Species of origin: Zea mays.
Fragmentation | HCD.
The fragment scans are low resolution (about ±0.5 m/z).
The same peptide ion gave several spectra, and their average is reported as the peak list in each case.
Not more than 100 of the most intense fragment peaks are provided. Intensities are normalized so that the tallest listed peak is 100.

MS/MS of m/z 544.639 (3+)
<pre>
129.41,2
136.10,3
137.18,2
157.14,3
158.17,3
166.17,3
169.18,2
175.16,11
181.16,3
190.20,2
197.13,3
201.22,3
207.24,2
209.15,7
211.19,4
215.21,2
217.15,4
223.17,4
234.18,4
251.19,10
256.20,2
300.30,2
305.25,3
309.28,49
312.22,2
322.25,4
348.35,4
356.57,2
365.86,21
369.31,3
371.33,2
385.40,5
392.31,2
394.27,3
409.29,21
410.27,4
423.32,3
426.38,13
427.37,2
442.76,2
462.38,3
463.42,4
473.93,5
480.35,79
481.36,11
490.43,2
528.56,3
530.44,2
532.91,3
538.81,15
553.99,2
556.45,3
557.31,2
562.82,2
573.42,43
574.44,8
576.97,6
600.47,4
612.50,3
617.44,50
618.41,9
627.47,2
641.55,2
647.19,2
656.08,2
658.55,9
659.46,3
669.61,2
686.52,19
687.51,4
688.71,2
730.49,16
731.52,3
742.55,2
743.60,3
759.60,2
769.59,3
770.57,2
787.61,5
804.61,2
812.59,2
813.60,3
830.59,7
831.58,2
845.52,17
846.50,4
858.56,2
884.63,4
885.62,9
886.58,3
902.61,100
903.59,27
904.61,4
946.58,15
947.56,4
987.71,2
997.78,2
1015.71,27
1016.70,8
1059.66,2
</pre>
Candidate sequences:
- RVLGFLTDLHASFR [high, 99%]
Formula: C75H118N22O19; Monoisotopic mass: 1630.8944 Da; Explained intensity: 79%; Backbone bonds with an ion: 11 of 13; Residues the ladder does not order: R1-L3
Fragment annotation: y1 175.16 | y2 322.25 | y3 409.29 | y4 480.35 | y5 617.44 | y5++ 309.28 | y6 730.49 | y6++ 365.86 | y7 845.52 | y7++ 423.32 | y8 946.58 | y8++ 473.93 | y9 1059.66 | y9++ 530.44 | b3 369.31 | b4 426.38 | b5 573.42 | b6 686.52 | b7 787.61 | b8 902.61 | b9 1015.71 | b10++ 576.97 | b11++ 612.50 | b12++ 656.08 | y1-NH3 158.17 | y2-NH3 305.25 | b5-NH3 556.45 | b7-H2O 769.59 | b8-H2O 884.63 | a6 658.55 | precursor-H2O+++ 538.81 | y3 M+1 410.27 | b4 M+1 427.37 | y4 M+1 481.36 | b5 M+1 574.44 | y5 M+1 618.41 | b6 M+1 687.51 | y6 M+1 731.52 | y7 M+1 846.50 | b8 M+1 903.59 | y8 M+1 947.56 | b9 M+1 1016.70